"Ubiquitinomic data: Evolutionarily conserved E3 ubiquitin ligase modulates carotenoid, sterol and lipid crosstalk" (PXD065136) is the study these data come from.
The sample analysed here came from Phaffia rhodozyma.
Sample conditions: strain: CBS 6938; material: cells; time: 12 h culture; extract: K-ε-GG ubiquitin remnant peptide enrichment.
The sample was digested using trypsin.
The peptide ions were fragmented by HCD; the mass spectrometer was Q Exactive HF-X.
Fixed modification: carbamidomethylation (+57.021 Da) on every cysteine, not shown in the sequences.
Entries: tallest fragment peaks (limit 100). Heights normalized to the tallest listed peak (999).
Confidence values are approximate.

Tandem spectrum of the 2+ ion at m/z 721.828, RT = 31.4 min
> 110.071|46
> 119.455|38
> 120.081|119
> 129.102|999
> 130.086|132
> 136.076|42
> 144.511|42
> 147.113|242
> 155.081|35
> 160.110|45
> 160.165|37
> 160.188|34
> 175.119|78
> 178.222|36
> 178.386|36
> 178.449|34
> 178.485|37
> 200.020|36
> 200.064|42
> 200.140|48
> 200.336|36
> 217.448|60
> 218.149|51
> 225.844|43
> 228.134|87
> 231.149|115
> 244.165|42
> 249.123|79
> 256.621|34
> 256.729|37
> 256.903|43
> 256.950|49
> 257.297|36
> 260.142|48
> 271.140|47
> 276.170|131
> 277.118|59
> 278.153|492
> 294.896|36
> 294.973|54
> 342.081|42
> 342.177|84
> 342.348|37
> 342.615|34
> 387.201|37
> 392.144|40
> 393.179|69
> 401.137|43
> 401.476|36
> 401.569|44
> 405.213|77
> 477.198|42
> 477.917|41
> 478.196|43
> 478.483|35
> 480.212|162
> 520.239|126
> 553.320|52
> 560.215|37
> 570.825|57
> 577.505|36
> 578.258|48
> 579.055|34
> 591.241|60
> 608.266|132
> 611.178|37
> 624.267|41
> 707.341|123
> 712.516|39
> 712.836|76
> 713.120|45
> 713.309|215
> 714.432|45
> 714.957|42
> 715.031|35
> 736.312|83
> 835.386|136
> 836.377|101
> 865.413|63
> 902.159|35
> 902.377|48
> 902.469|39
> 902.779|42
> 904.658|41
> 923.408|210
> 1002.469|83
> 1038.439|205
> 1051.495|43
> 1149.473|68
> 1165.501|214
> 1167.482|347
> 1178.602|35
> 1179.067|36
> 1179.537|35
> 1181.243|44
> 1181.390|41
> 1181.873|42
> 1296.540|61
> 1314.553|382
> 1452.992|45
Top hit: KFEDSEVQSDMK
Certainty: very strong, 99%
PTMs: none
Monoisotopic mass: 1441.6395 Da
Bond coverage: 11 of 11
Organism: Phaffia rhodozyma
Measured neutral mass: 1441.641 Da
Order taken from the database: none
Marked peaks:
  120.081 immonium F
  129.102 y1-H2O
  130.086 y1-NH3
  147.113 y1
  200.140 int VQ-CO
  228.134 int VQ
  249.123 int FE-CO
  260.142 y2-H2O
  276.170 b2
  277.118 int FE
  278.153 y2
  387.201 b3-H2O
  392.144 int FED
  393.179 y3
  405.213 b3
  480.212 y4
  520.239 b4
  591.241 y5-NH3
  608.266 y5
  707.341 y6
  713.309 precursor-NH3++
  736.312 b6
  835.386 b7
  836.377 y7
  923.408 y8
  1038.439 y9
  1149.473 y10-H2O
  1165.501 b10
  1167.482 y10
  1296.540 b11
  1314.553 y11